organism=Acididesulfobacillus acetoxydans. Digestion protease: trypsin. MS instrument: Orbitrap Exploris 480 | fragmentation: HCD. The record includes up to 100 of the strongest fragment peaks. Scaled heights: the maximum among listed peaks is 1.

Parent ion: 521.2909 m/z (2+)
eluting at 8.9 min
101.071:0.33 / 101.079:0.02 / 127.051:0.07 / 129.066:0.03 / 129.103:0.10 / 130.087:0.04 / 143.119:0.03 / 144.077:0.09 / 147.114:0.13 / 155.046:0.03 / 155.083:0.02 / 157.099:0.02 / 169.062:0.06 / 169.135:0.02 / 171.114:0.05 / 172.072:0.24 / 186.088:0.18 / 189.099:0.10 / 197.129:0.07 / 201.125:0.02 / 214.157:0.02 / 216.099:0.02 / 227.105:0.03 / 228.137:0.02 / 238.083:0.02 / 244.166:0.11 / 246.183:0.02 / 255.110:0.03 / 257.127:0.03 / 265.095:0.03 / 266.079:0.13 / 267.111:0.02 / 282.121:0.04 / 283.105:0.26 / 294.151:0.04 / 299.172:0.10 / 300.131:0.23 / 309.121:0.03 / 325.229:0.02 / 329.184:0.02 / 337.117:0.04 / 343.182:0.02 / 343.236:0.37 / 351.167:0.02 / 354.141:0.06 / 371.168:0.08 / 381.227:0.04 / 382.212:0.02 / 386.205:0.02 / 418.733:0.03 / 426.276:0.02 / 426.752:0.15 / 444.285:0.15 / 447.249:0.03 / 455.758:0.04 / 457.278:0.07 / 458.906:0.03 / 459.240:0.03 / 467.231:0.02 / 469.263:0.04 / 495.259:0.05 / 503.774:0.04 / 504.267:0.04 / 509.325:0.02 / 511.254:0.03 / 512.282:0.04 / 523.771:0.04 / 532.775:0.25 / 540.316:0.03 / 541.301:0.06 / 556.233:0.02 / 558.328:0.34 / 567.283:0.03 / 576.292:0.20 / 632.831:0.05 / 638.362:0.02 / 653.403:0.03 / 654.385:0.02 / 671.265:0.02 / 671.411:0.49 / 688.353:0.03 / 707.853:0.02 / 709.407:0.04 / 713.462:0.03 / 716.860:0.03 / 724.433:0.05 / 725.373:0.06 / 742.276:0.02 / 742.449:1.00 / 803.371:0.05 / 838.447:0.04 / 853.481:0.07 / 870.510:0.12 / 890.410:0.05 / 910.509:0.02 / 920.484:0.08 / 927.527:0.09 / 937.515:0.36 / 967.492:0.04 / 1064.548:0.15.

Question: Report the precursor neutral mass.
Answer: It comes to 1040.567 Da, via (m/z − 1.00728) × 2.

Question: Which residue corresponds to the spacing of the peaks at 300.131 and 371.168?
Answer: The peaks are 71.037 apart, matching alanine (A) with residue mass 71.037.

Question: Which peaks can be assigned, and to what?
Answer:
147.114  y1 +K
246.183  y2 +V
343.236  y3 +P
444.285  y4 +T
558.328  y5 +N
671.411  y6 +L
742.449  y7 +A
870.510  y8 +Q
927.527  y9 +G
172.072  b2 +NG
300.131  b3 +Q
371.168  b4 +A
129.103  y1-H2O
130.087  y1-NH3
426.276  y4-H2O
540.316  y5-H2O
541.301  y5-NH3
653.403  y6-H2O
654.385  y6-NH3
724.433  y7-H2O
853.481  y8-NH3
426.752  y8-H2O++
910.509  y9-NH3
455.758  y9-NH3++
155.046  b2-NH3
282.121  b3-H2O
283.105  b3-NH3
354.141  b4-NH3
467.231  b5-NH3
144.077  a2
512.282  prec-H2O++
169.135  internal-PV-CO
186.088  internal-GQ
197.129  internal-PV
216.099  internal-NT
228.137  internal-LN
257.127  internal-GQA
299.172  internal-ALN
329.184  internal-LNT
101.071  imm(Q)

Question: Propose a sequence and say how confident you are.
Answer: NGQALNTPVK (99%)

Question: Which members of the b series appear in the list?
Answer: b2, b3 and b4.

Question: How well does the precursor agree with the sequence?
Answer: The m/z calculates to 521.2880, so the error is +5.6 ppm.

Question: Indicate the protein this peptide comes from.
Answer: YtkA-like (DEACI_0716, A0A8S0XV77), residues 79 to 88.